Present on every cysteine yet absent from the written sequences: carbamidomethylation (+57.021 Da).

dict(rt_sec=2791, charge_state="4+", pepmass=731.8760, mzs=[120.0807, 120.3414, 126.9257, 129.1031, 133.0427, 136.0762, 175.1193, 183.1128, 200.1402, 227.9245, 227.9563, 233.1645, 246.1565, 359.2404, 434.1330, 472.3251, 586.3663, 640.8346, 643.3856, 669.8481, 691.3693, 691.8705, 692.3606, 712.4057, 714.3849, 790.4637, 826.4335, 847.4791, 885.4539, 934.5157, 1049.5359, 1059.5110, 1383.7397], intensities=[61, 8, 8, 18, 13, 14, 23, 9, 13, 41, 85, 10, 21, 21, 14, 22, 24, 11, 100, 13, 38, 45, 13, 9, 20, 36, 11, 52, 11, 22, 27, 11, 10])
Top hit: QVVSHLQDKYVFITGCDSGFGNLLAR
P(correct): 90%
Lower-ranked matches: none found
Monoisotopic mass: 2923.4651 Da | Error: +3.4 ppm | Intensity explained: 58% | Bond coverage: 10 of 25 | Measured neutral mass: 2923.475 Da
What each peak is:
ion	m/z
y6	643.3856
imm F	120.0807
y8	847.4791
y7	790.4637
y10	1049.5359
y5	586.3663
y1	175.1193
y9	934.5157
y4	472.3251
y2	246.1565
y3	359.2404
imm Y	136.0762
internal-TGCD	434.1330
imm C(cam)	133.0427
a2	200.1402
b19-NH3^2	1059.5110
b11-NH3^2	640.8346

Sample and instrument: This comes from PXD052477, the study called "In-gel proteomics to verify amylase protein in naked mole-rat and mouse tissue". Species listed for the study: Mus musculus and Heterocephalus glaber. Protein digestion was performed with trypsin. Fragment spectra were generated by HCD and measured on Orbitrap Exploris 480.